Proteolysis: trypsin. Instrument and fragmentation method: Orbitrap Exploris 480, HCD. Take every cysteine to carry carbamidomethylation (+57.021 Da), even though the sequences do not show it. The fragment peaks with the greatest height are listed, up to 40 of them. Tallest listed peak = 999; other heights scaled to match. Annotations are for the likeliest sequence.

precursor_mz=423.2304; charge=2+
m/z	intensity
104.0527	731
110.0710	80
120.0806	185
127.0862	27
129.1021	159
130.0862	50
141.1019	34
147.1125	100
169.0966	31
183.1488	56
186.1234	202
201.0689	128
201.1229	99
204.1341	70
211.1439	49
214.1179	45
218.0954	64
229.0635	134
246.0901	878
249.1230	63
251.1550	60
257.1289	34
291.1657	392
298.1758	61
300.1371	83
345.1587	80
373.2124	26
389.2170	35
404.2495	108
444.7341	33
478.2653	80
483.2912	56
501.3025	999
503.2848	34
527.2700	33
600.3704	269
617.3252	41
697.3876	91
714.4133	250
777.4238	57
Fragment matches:
147.11: y1 +K
204.13: y2 +G
291.17: y3 +S
404.25: y4 +I
501.30: y5 +P
251.16: y5^2
600.37: y6 +V
714.41: y7 +N
246.09: b2 +MN
345.16: b3 +V
129.10: y1-H2O
130.09: y1-NH3
186.12: y2-H2O
483.29: y5-H2O
697.39: y7-NH3
229.06: b2-NH3
218.10: a2
183.15: internal-PI-CO
201.12: internal-IS
211.14: internal-PI
214.12: internal-NV
298.18: internal-PIS
104.05: immonium M
Leading candidate: MNVPISGK (near certain)
Molecular formula: C36H64N10O11S | Theoretical neutral mass: 844.4477 Da | Error: -1.7 ppm | Share of listed intensity explained: 83%